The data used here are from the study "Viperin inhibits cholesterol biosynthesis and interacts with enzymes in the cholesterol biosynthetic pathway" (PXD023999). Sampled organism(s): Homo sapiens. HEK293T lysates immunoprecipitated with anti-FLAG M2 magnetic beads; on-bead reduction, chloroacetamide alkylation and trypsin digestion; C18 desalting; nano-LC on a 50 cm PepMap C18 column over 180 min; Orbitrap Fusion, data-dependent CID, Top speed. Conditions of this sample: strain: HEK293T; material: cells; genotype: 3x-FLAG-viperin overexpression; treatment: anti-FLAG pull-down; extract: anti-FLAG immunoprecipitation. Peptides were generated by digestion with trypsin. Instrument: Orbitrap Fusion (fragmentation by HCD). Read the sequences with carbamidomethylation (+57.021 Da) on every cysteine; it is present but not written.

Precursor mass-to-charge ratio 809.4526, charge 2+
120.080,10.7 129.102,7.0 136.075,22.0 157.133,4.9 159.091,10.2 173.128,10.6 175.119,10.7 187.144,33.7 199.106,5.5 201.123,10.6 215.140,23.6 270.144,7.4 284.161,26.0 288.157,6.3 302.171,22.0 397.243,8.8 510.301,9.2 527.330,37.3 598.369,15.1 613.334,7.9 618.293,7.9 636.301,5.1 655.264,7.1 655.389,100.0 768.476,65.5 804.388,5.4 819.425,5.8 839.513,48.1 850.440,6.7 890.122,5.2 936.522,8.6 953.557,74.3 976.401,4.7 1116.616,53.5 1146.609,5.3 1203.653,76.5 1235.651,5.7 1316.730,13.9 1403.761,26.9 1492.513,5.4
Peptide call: TLSLSYNALGAPALAR - 99%
Modifications: none; Formula: C72H120N20O22; Theoretical neutral mass: 1616.8886 Da; Precursor mass error: +1.3 ppm; Explained intensity: 87%; Protein: Tonsoku-like protein (TONSL, Q96HA7); Position in protein: 1193-1208; Protein's organism: Homo sapiens; Order not fixed by the main ion series: T1-L2, P12-A15
Assignments: y7 (655.389), y12 (1203.653), y10 (953.557), y8 (768.476), y11 (1116.616), y9 (839.513), y5 (527.330), a2 (187.144), y14 (1403.761), b3-H2O (284.161), b2 (215.140), b3 (302.171), imm(Y) (136.075), y6 (598.369), y13 (1316.730), y1 (175.119), internal LS-CO (173.128), internal LS (201.123), y5-NH3 (510.301), b4-H2O (397.243), y10-NH3 (936.522), internal SLS-H2O (270.144), b8 (850.440), internal SLS (288.157)